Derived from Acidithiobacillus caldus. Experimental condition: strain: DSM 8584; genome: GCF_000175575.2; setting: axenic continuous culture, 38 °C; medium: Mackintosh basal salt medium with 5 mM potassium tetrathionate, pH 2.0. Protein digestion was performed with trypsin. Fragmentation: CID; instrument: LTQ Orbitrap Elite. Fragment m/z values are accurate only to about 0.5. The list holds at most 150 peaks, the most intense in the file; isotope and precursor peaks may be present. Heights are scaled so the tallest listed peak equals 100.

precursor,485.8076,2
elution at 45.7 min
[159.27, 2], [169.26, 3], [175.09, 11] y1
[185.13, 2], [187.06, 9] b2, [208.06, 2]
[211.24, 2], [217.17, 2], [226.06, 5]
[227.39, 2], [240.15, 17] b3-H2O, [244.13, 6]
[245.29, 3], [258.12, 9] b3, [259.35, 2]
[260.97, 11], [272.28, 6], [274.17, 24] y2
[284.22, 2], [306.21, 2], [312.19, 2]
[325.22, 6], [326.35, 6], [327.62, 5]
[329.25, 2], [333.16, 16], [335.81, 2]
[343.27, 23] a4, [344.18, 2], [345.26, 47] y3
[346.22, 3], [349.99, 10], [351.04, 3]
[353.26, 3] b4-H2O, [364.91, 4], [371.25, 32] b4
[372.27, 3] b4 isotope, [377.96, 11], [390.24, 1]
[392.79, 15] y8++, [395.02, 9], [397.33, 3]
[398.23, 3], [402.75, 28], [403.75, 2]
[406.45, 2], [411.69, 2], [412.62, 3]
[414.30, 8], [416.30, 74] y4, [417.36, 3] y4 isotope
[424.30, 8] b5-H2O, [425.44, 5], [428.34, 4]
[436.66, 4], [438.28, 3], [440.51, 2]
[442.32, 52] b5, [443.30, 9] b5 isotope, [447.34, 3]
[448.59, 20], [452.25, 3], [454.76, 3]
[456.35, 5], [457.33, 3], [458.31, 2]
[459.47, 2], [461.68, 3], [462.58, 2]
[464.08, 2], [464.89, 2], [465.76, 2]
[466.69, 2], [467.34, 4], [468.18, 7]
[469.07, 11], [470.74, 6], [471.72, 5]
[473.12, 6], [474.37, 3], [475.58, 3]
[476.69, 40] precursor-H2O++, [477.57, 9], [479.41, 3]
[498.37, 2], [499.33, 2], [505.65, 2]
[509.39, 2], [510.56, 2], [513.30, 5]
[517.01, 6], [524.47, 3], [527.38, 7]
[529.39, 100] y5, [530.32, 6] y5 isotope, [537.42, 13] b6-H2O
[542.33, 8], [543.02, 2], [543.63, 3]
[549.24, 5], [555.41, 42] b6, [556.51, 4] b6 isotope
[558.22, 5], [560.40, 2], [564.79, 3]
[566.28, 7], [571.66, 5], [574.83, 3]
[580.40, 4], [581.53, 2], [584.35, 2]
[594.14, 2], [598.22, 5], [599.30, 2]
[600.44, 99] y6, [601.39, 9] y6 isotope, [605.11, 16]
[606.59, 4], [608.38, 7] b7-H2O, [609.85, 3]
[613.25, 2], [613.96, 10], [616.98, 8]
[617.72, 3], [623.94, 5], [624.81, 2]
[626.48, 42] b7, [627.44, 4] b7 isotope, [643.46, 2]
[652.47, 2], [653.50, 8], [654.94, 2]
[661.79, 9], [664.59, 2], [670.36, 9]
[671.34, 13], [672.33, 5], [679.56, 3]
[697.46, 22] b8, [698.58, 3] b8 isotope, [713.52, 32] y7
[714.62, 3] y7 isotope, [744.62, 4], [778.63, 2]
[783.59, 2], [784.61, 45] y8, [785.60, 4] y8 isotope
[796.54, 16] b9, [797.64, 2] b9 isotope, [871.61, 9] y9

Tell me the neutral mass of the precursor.
The neutral mass is 969.601 Da, from (m/z − 1.00728) × 2.

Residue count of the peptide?
Residue count: 10.

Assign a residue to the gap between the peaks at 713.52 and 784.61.
Gap of 71.09 observed, consistent with residue mass 71.04 for alanine (A).

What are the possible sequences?
VSALALAAVR
P(correct): 99%

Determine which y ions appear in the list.
y1, y2, y3, y4, y5, y6, y7, y8 and y9.

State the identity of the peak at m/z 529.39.
m/z 529.39 represents y5, namely the last 5 residues (LAAVR), charge 1+.

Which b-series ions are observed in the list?
b2, b3, b4, b5, b6, b7, b8 and b9.

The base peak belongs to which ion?
m/z 529.39, ion y5, the last 5 residues (LAAVR), charge 1+.